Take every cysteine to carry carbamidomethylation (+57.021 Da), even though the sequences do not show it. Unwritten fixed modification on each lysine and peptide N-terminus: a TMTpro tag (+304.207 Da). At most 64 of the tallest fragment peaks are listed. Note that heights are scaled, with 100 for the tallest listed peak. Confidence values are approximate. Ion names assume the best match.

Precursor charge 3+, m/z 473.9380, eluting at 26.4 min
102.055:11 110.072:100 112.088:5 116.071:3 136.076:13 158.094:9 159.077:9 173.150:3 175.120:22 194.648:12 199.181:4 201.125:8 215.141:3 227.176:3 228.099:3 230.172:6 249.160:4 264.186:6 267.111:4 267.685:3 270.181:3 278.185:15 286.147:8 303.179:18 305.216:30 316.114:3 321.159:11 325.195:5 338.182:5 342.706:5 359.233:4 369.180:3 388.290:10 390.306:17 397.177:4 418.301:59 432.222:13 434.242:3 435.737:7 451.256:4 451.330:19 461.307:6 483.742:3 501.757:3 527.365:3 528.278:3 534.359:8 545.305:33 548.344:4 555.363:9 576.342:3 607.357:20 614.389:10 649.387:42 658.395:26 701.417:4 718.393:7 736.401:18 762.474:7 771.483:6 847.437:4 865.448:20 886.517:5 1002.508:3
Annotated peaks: 175.120 y1; 338.182 y2; 607.357 y5; 736.401 y6; 865.448 y7; 1002.508 y8; 501.757 y8^2; 418.301 b1; 555.363 b2; 278.185 b2^2; 342.706 b3^2; 435.737 b5^2; 158.094 y1-NH3; 321.159 y2-NH3; 434.242 y3-NH3; 718.393 y6-H2O; 847.437 y7-H2O; 390.306 a1; 527.365 a2; 267.111 internal HE; 270.181 internal GVI; 316.114 internal EEG; 102.055 immonium E; 110.072 immonium H; 112.088 immonium R-NH3; 136.076 immonium Y; 305.216 tag ion
Leading candidate: LHEEGVIYR - secure
Molecular formula: C58[13C]7H103N15[15N]2O18
Calculated mass: 1418.7843 Da
Precursor error: +5.6 ppm
Matched intensity: 57%
Protein's organism: Mus musculus
Precursor neutral mass: 1418.792 Da
Stretches of unproven order: V6-I7

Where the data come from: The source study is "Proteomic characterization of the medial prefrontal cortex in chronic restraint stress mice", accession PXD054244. Sample: Mus musculus. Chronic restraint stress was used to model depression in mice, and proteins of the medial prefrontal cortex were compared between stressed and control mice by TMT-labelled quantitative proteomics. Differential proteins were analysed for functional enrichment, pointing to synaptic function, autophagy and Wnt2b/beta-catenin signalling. Cleaved with trypsin. These spectra were measured on Orbitrap Fusion Lumos.